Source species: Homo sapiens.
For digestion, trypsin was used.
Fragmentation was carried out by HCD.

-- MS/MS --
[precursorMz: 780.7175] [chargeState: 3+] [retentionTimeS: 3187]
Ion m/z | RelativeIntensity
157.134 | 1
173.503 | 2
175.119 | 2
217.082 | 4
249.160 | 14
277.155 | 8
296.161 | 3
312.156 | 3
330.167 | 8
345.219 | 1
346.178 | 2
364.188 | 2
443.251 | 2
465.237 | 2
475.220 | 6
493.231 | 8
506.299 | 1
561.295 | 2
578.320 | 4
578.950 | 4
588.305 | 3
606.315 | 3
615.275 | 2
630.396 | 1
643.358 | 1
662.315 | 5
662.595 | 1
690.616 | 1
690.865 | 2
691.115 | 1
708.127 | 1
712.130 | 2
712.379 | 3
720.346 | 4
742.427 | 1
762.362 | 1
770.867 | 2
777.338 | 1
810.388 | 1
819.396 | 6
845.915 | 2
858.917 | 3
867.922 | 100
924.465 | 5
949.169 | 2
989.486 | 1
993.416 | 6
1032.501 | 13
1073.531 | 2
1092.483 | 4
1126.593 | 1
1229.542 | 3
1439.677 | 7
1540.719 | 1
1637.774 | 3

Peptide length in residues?
A total of 21 residues.

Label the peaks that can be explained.
y1+ +R (175.119); y6+ (662.315); y7+ +D (777.338); y9+ +SE (993.416); y10+ +V (1092.483); y11+ +H (1229.542); y11++ (615.275); y13+ +PL (1439.677); y13++ (720.346); y14+ +T (1540.719); y14++ (770.867); y15+ +P (1637.774); y15++ (819.396); y16++ +P (867.922); y17++ +L (924.465); y19++ +SE (1032.501); b2+ +YL (277.155); b3+ +S (364.188); b4+ +E (493.231); b5+ +L (606.315); y14-NH3++ (762.362); y15-H2O++ (810.388); y16-H2O++ (858.917); b3-H2O+ (346.178); b4-H2O+ (475.220); b5-H2O+ (588.305); a2+ (249.160); a4+ (465.237); a5+ (578.320); int. SE (217.082); int. PPT (296.161); int. LSE-H2O (312.156); int. LSE (330.167); int. LSEL (443.251); int. PPTPL (506.299); int. PPTPLH (643.358)

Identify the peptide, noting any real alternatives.
YLSELPPTPLHVSEDSSSPER (very strong, 99%)

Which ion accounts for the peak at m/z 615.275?
At m/z 615.275 the ion is y11++, which denotes the last 11 residues (HVSEDSSSPER), charge 2+.

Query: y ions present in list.
y1, y6, y7, y9, y10, y11, y13, y14, y15, y16, y17 and y19.